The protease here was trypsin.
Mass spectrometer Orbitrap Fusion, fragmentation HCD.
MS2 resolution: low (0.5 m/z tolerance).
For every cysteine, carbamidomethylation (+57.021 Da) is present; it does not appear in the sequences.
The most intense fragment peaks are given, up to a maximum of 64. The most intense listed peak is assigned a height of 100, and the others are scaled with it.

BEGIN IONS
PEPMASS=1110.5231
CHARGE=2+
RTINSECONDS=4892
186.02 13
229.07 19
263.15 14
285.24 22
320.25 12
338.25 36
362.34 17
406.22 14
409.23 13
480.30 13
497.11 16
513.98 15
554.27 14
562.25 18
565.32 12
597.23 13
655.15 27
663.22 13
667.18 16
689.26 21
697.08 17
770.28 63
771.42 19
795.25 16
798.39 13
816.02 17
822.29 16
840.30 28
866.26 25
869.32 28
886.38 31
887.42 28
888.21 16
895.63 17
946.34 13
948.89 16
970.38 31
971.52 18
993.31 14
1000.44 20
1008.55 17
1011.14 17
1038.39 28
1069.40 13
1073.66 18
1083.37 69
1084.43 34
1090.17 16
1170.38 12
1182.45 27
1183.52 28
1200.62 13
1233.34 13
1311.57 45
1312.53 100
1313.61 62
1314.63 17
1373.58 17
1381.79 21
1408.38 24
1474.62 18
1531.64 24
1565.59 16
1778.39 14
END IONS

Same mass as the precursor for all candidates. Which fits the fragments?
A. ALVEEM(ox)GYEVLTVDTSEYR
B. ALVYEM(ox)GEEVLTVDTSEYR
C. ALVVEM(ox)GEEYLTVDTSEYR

Answer: A
In terms of matched b and y ions, the counts are 15 for A, 12 for B and 8 for C.

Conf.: 0.99
Fragment annotation:
| m/z | ion |
|---|---|
| 338.25 | y2 |
| 554.27 | y4 |
| 655.15 | y5 |
| 770.28 | y6 |
| 869.32 | y7 |
| 970.38 | y8 |
| 1083.37 | y9 |
| 1182.45 | y10 |
| 1311.57 | y11 |
| 1474.62 | y12 |
| 1531.64 | y13 |
| 840.30 | y14++ |
| 689.26 | b6 |
| 1038.39 | b9 |
| 1565.59 | b14 |
| 771.42 | y6 M+1 |
| 971.52 | y8 M+1 |
| 1084.43 | y9 M+1 |